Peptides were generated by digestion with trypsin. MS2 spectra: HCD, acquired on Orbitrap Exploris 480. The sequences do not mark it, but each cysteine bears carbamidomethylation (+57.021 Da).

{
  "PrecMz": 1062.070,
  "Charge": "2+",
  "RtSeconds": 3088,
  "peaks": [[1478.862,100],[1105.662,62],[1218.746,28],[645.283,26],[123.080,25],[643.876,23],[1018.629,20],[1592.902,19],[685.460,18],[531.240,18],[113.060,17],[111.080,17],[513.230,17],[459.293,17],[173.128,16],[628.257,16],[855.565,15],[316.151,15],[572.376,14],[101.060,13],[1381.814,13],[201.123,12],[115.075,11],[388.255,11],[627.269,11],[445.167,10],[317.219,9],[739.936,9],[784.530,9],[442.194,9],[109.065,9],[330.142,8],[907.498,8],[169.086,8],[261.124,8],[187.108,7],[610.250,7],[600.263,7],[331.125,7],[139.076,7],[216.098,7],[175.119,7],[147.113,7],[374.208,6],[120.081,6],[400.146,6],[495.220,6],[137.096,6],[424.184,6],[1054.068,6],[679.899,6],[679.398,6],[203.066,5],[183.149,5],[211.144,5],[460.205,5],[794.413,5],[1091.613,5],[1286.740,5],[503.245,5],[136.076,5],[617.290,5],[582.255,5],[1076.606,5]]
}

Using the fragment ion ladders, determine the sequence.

Given a precursor m/z of 1062.070 and a charge of 2+, the neutral mass equals 2122.125 Da.

Reading from the C-terminal end, the y series starts at water plus a proton (19.018):
y1 147.113: +128.095 = K
y3 317.219: +170.106 = tentatively A + V, or G + L/I, order unknown
y4 388.255: +71.036 = A
y5 459.293: +71.038 = A
y6 572.376: +113.083 = L/I
y7 685.460: +113.084 = L/I
y8 784.530: +99.070 = V
y9 855.565: +71.035 = A
y10 1018.629: +163.064 = Y
y11 1105.662: +87.033 = S
y12 1218.746: +113.084 = L/I
y13 1381.814: +163.068 = Y
y14 1478.862: +97.048 = P
y15 1592.902: +114.040 = N
Interval from the last y ion to the full peptide (MH+): 530.23 = residues not identified by this step

b ions in order from the N-terminus, measured from a proton (1.007):
b2 201.123: +200.116 = tentatively L/I + S, or T + V, order unknown
b3 316.151: +115.028 = D
b5 460.205: +144.054 = tentatively G + S, order unknown
b6 531.240: +71.035 = A
b7 645.283: +114.043 = N

So far the sequence reads <gap 200.116>D<gap 144.054>ANPYLSYAVLLAA<gap 170.106>K, with masses in place of the unread parts. Read L as L or I.

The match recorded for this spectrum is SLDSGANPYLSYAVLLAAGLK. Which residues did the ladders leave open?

SL weighs 200.116, for the gap of 200.116.
SG weighs 144.053, for the gap of 144.054.
GL weighs 170.106, for the gap of 170.106.
Peptide mass: 2122.131 Da (calculated).

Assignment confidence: confident, 99%
Fragment assignments: 136.076 is Y immonium; 147.113 is y1; 173.128 is a2; 201.123 is b2; 203.066 is internal DS; 216.098 is internal SGA; 261.124 is internal PY; 316.151 is b3; 317.219 is y3; 330.142 is internal SGAN; 331.125 is internal DSGA; 374.208 is internal PYL; 388.255 is y4; 442.194 is b5-H2O; 459.293 is y5; 460.205 is b5; 503.245 is a6; 513.230 is b6-H2O; 531.240 is b6; 572.376 is y6; 617.290 is a7; 627.269 is b7-H2O; 628.257 is b7-NH3; 645.283 is b7; 685.460 is y7; 739.936 is y14(2+); 784.530 is y8; 855.565 is y9; 1018.629 is y10; 1105.662 is y11; 1218.746 is y12; 1381.814 is y13; 1478.862 is y14; 1592.902 is y15